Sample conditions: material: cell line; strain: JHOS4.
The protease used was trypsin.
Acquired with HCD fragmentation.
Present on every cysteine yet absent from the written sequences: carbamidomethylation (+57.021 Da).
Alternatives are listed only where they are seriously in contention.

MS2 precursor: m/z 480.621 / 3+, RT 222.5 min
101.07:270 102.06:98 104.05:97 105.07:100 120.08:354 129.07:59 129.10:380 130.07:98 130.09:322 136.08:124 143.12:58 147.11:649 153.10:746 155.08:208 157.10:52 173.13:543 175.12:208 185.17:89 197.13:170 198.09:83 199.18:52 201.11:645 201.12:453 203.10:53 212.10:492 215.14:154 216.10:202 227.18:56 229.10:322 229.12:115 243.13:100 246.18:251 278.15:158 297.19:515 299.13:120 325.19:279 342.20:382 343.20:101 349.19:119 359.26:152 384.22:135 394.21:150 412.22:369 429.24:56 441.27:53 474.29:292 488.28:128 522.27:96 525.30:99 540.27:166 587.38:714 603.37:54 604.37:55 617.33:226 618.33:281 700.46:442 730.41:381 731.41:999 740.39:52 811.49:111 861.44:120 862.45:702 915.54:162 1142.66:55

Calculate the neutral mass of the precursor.
Neutral mass = 3 × (m/z − 1.00728) = 1438.841 Da.

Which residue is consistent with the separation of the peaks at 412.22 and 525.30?
A residue mass of 113.08, that of leucine or isoleucine (L/I), matches the observed gap of 113.08.

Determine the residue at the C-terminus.
K = lysine.

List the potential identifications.
1. ISPGGISQILDLVK, near certain

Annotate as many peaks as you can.
| m/z | ion |
|---|---|
| 147.11 | y1 |
| 246.18 | y2 |
| 359.26 | y3 |
| 474.29 | y4 |
| 587.38 | y5 |
| 700.46 | y6 |
| 915.54 | y8 |
| 1142.66 | y11 |
| 201.12 | b2 |
| 412.22 | b5 |
| 525.30 | b6 |
| 740.39 | b8 |
| 129.10 | y1-H2O |
| 130.09 | y1-NH3 |
| 811.49 | y7-NH3 |
| 394.21 | b5-H2O |
| 173.13 | a2 |
| 384.22 | a5 |
| 212.10 | int(PGG) |
| 299.13 | int(SPGG) |
| 325.19 | int(PGGI) |
| 342.20 | int(ILD) |
| 441.27 | int(LDLV) |
| 540.27 | int(PGGISQ) |
| 101.07 | Imm-Q |

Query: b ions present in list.
b2, b5, b6 and b8.